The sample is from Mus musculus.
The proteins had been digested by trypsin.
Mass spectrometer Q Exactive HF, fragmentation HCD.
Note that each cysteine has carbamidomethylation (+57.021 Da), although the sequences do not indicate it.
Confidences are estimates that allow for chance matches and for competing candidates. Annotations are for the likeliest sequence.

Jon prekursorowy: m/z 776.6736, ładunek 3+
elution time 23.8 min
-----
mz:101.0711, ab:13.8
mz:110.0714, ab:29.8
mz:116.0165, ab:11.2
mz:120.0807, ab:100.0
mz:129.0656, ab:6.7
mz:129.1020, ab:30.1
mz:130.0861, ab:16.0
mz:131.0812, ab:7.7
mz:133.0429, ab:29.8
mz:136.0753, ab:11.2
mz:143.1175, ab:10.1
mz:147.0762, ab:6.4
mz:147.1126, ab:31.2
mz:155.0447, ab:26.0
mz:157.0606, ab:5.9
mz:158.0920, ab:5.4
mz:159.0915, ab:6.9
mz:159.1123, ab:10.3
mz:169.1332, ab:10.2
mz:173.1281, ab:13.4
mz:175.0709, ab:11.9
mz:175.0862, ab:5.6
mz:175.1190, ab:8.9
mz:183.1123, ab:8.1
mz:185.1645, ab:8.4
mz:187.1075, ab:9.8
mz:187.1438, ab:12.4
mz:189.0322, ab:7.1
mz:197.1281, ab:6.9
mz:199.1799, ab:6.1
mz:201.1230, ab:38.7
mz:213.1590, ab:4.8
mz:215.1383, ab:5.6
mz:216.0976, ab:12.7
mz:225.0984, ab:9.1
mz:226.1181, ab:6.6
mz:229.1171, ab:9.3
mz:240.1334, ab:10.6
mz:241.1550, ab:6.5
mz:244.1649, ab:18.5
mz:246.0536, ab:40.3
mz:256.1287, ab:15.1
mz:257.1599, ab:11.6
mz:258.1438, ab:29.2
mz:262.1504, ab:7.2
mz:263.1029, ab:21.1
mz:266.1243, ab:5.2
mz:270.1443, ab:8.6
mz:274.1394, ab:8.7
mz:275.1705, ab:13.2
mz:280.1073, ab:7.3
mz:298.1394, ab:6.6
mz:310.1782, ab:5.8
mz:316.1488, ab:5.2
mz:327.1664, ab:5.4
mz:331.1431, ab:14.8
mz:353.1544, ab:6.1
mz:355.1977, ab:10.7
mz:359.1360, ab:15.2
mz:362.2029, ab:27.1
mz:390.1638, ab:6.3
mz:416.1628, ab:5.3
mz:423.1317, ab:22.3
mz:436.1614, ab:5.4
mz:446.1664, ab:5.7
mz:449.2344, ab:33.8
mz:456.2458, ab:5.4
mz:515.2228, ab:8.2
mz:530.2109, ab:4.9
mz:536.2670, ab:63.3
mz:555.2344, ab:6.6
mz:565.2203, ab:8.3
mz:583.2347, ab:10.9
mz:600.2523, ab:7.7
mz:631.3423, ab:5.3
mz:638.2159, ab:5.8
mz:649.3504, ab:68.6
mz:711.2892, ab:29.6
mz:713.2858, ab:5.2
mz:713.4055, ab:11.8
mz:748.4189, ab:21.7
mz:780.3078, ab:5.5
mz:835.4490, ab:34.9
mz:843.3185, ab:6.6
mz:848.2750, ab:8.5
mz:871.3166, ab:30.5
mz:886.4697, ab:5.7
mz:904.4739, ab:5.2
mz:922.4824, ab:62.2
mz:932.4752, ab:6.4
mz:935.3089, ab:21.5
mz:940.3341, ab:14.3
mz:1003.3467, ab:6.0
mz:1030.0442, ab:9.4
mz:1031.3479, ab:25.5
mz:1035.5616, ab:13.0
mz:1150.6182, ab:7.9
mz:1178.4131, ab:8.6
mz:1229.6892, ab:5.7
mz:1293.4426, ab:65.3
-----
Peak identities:
101.0711,immonium Q
110.0714,immonium H
120.0807,immonium F
129.1020,y1-18
130.0861,y1-17
133.0429,immonium C(cam)
147.0762,internal SS-28
147.1126,y1
157.0606,internal SS-18
159.1123,internal SV-28
173.1281,internal LS-28
175.0709,internal SS
183.1123,internal LS-18
185.1645,internal VL-28
187.1075,internal SV
189.0322,b1
201.1230,internal LS
213.1590,internal VL
216.0976,internal SQ
225.0984,internal SH
229.1171,internal DI
246.0536,b2
256.1287,internal SSV-18
257.1599,y2-18
258.1438,y2-17
263.1029,internal FD
266.1243,internal HQ
274.1394,internal SSV
275.1705,y2
298.1394,internal DIS-18
316.1488,internal DIS
331.1431,a3
353.1544,internal SHQ
359.1360,b3
362.2029,y3
390.1638,internal SSSQ
423.1317,internal CFD
436.1614,b7(2+)
446.1664,b4
449.2344,y4
536.2670,y5
565.2203,b5-18
631.3423,y6-18
638.2159,b10-18(2+)
649.3504,y6
711.2892,b6
748.4189,y7
835.4490,y8
843.3185,a7
871.3166,b7
904.4739,y9-18
922.4824,y9
1003.3467,a8
1031.3479,b8
1035.5616,y10
1178.4131,b9
1293.4426,b10
Leading candidate: (fo)-CGLSHQCCFDISSVLSSSQK - high
Precursor error: +0.4 ppm; Share of listed intensity explained: 75%